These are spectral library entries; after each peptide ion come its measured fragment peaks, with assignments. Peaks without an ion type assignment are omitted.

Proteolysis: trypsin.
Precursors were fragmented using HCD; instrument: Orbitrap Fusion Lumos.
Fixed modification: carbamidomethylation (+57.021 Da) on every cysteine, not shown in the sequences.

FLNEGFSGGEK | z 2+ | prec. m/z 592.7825
(86.0969 : 53) (imm L/I)
(120.0813 : 84) (imm F)
(129.1028 : 39) (y1-H2O)
(130.0869 : 8) (y1-NH3)
(147.1134 : 19) (y1)
(233.1658 : 100) (a2)
(244.0939 : 14) (internal-GGE)
(261.1608 : 27) (b2)
(357.1786 : 7) (internal-LNE)
(375.2044 : 9) (b3)
(390.2004 : 9) (y4)
(477.2327 : 15) (y5)
(624.3020 : 8) (y6)
(681.3230 : 40) (y7)
(810.3658 : 17) (y8)
(907.3832 : 9) (y9-NH3)
(924.4086 : 68) (y9)
(1037.4921 : 6) (y10)
Match confidence: 0.99

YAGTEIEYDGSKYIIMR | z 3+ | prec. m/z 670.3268
(136.0762 : 100) (imm Y)
(175.1196 : 15) (y1)
(207.1135 : 59) (a2)
(235.1086 : 26) (b2)
(623.3201 : 8) (y10(2+))
(687.8423 : 11) (y11(2+))
(744.3858 : 14) (y12(2+))
(744.8860 : 15) (y12(2+) isotope)
(808.9053 : 11) (y13(2+))
(859.4294 : 7) (y14(2+))
(887.9399 : 47) (y15(2+))
(923.4595 : 20) (y16(2+))
(967.5411 : 9) (y8)
(1082.5691 : 9) (y9)
(1245.6320 : 9) (y10)
Match confidence: 0.99